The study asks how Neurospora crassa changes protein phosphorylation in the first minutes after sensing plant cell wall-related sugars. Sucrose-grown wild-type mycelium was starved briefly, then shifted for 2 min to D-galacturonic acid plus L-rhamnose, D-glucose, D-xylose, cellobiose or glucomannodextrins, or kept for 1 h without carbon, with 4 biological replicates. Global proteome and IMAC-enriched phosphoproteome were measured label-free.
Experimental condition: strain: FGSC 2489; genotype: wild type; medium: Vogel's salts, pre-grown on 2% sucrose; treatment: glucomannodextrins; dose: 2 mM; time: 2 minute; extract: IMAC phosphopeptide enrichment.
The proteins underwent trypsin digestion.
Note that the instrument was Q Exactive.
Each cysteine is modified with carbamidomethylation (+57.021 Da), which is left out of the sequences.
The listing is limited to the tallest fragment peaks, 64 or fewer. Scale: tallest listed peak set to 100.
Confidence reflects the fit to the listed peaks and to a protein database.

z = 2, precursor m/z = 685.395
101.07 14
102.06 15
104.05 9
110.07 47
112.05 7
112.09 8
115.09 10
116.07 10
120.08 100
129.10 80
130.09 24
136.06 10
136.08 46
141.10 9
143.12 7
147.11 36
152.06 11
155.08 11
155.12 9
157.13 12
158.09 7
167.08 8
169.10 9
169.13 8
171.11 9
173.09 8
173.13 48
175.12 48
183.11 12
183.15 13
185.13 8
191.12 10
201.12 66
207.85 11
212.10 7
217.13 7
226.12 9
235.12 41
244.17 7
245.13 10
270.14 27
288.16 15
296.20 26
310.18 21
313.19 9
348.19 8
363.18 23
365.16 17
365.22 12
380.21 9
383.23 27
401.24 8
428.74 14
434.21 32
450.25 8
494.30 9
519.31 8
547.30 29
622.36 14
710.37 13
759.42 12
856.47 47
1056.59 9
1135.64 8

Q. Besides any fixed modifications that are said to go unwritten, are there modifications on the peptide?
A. Negative.

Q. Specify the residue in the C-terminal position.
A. Lysine (K).

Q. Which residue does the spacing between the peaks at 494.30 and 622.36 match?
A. gap=128.06; residue=glutamine (Q); residue mass=128.06

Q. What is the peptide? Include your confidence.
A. LSLSLPHQAIYK (99%)

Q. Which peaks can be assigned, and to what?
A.
147.11 y1 +K
310.18 y2 +Y
494.30 y4 +AI
622.36 y5 +Q
759.42 y6 +H
380.21 y6++
856.47 y7 +P
428.74 y7++
1056.59 y9 +SL
201.12 b2 +LS
401.24 b4 +LS
129.10 y1-H2O
130.09 y1-NH3
183.11 b2-H2O
296.20 b3-H2O
383.23 b4-H2O
173.13 a2
270.14 int SLS-H2O
288.16 int SLS
313.19 int QAI
348.19 int AIY
363.18 int PHQ
434.21 int PHQA
450.25 int HQAI
547.30 int PHQAI
710.37 int PHQAIY
101.07 imm(Q)
110.07 imm(H)
136.08 imm(Y)

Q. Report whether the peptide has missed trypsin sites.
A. It has none.

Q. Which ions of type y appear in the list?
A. y1, y2, y4, y5, y6, y7 and y9.

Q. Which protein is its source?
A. ATP synthase subunit delta, mitochondrial (des, P56525), residues 37 to 48.

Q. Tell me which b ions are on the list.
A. b2 and b4.